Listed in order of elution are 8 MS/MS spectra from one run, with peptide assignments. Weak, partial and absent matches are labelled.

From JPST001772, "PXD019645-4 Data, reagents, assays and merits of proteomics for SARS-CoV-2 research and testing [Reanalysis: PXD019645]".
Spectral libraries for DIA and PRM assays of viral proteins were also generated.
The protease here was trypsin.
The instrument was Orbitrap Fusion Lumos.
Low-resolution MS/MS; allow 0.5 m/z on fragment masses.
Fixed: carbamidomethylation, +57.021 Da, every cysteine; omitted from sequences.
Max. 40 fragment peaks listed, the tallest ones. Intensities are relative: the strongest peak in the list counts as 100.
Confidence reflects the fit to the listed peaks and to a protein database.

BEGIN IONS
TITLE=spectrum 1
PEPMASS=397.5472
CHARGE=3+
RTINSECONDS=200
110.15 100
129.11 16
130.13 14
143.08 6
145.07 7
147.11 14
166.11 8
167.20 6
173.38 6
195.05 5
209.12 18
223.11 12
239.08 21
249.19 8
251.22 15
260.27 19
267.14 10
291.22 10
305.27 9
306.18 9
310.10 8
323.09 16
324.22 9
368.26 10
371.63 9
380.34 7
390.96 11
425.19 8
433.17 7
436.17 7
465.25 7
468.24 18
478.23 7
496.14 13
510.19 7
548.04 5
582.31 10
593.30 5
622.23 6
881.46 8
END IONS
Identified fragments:
m/z 110.15: immonium H
m/z 129.11: y1-18
m/z 145.07: a2
m/z 147.11: y1
m/z 195.05: y5^3
m/z 260.27: y2
m/z 305.27: b6^2
m/z 310.10: b3
m/z 468.24: y4
m/z 478.23: b5-18
m/z 496.14: b5
m/z 582.31: y5
m/z 881.46: y8
Matches: {"ATHEGLNAHLK": "confident"}

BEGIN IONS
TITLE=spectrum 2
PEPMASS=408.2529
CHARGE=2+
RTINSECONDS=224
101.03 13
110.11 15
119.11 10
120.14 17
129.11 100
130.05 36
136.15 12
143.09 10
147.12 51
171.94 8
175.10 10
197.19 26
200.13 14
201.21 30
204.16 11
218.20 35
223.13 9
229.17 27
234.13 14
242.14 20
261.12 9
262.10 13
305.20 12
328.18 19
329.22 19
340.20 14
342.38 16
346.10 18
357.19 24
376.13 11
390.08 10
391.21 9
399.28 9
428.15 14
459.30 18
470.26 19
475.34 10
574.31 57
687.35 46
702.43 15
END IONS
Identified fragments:
m/z 101.03: a1
m/z 129.11: y1-18
m/z 147.12: y1
m/z 200.13: y2-18
m/z 218.20: y2
m/z 242.14: b2
m/z 328.18: y3-18
m/z 340.20: b3-17
m/z 346.10: y3
m/z 357.19: b3
m/z 399.28: precursor-18^2
m/z 459.30: y4
m/z 470.26: b4
m/z 574.31: y5
m/z 687.35: y6
Matches: {"KIDIQAK": "confident"}

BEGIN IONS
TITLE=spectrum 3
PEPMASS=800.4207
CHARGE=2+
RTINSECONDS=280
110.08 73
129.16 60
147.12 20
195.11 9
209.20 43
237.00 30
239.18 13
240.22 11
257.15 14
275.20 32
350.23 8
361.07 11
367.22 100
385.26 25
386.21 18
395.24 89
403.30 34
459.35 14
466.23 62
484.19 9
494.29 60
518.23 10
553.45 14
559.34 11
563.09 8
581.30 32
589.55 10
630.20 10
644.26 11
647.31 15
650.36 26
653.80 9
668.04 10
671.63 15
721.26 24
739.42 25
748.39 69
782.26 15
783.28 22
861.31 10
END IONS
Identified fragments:
m/z 110.08: immonium H
m/z 129.16: y1-18
m/z 147.12: y1
m/z 257.15: y2-18
m/z 275.20: y2
m/z 367.22: a4
m/z 385.26: y3-18
m/z 395.24: b4
m/z 403.30: y3
m/z 494.29: b5
m/z 518.23: y4
m/z 581.30: b6
m/z 647.31: y5
m/z 650.36: b7-18
m/z 739.42: b8
m/z 748.39: y6
Matches: {"GSIHVSSAITEDQKK": "confident"}

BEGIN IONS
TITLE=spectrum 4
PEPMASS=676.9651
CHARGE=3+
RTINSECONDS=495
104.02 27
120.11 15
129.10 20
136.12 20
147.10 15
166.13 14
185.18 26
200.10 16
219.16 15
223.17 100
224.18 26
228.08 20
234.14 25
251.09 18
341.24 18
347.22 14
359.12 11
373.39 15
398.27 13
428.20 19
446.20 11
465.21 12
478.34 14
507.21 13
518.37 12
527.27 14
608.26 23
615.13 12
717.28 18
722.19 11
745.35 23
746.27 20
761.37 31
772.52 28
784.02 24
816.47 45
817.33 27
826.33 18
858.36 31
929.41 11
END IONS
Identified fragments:
m/z 104.02: immonium M
m/z 129.10: y1-18
m/z 136.12: immonium Y
m/z 147.10: y1
m/z 223.17: a2
m/z 234.14: y2
m/z 251.09: b2
m/z 347.22: y3
m/z 373.39: y6^2
m/z 398.27: b3
m/z 465.21: y8^2
m/z 507.21: y4
m/z 608.26: y5
m/z 717.28: y12^2
m/z 745.35: y6
m/z 816.47: y7 or y14^2
m/z 826.33: b7-17
m/z 929.41: y8
Matches: {"SYM[Oxidation]AQMDQELAHTCISK": "leaning", "SYMAQM[Oxidation]DQELAHTCISK": "doubtful"}
These differ only in where the modification sits.

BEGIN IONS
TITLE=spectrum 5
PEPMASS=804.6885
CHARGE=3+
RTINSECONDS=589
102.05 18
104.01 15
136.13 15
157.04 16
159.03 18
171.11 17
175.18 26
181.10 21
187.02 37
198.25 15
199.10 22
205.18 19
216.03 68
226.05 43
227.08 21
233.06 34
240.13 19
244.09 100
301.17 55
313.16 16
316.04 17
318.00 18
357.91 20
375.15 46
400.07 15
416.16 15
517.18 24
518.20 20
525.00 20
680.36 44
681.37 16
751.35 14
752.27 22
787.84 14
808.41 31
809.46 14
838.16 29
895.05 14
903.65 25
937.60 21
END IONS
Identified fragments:
m/z 104.01: immonium M
m/z 136.13: immonium Y
m/z 157.04: y1-18
m/z 175.18: y1
m/z 216.03: a2
m/z 226.05: b2-18
m/z 244.09: b2
m/z 375.15: b3
m/z 416.16: y3
m/z 517.18: y4
m/z 680.36: y5
m/z 681.37: y5 M+1
m/z 787.84: y12^2
m/z 808.41: y6
m/z 809.46: y6 M+1
m/z 838.16: y13^2
m/z 903.65: y14^2
m/z 937.60: y7
Matches: {"NEMMTMTESYEQEKYTLQR": "confident"}

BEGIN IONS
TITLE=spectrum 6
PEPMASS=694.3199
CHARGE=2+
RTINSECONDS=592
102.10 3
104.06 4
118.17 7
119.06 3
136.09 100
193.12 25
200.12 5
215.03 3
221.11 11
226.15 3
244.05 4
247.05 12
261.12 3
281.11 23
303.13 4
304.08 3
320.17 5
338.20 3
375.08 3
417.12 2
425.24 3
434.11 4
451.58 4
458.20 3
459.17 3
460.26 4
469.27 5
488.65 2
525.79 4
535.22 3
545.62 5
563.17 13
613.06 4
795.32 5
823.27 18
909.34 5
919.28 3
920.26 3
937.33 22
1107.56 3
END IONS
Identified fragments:
m/z 104.06: immonium M
m/z 118.17: y1
m/z 281.11: y2
m/z 303.13: b2-17
m/z 338.20: y3
m/z 417.12: b3-17
m/z 434.11: b3
m/z 535.22: a4
m/z 563.17: b4
m/z 795.32: a6
m/z 823.27: b6
m/z 909.34: a7
m/z 919.28: b7-18
m/z 920.26: b7-17
m/z 937.33: b7
m/z 1107.56: b9
Matches: {"YRNEMENLGYV": "confident"}

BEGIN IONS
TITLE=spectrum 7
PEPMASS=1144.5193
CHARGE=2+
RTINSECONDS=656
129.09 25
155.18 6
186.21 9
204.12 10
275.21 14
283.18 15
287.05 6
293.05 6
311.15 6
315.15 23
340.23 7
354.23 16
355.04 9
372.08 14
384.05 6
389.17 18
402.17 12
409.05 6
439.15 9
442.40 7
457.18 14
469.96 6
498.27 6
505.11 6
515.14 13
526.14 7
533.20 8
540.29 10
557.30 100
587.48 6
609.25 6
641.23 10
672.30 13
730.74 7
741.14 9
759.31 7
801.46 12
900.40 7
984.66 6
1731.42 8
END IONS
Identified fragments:
m/z 129.09: y1-18
m/z 186.21: y2-18 or y4-18^2
m/z 204.12: y2
m/z 275.21: y3
m/z 372.08: y4-17
m/z 389.17: y4
m/z 540.29: y6-17
m/z 557.30: y6
m/z 672.30: y7
m/z 801.46: y8
m/z 900.40: y9
Matches: {"SKPGCSMPEIWDVEDPANAGK": "fairly confident"}

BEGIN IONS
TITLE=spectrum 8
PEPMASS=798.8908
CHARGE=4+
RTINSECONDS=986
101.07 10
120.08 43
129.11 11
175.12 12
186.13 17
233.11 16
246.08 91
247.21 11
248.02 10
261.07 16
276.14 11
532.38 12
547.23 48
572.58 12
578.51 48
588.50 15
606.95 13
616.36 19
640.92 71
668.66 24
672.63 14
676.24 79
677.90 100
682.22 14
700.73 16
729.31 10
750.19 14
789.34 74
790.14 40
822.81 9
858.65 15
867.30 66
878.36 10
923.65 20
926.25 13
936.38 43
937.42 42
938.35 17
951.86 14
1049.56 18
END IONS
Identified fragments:
m/z 120.08: immonium F
m/z 175.12: y1
m/z 246.08: y2
m/z 276.14: b2
m/z 532.38: b8^2
m/z 547.23: y4
m/z 578.51: b14^3
m/z 676.24: y5
m/z 677.90: b17^3
m/z 682.22: b5
m/z 789.34: y6
m/z 867.30: b14^2
m/z 923.65: b15^2
m/z 926.25: b7
m/z 936.38: y7
m/z 951.86: b16^2
m/z 1049.56: y8
Matches: {"CDKYDIMHLRPMGDLGQLLFLEWDAR": "confident"}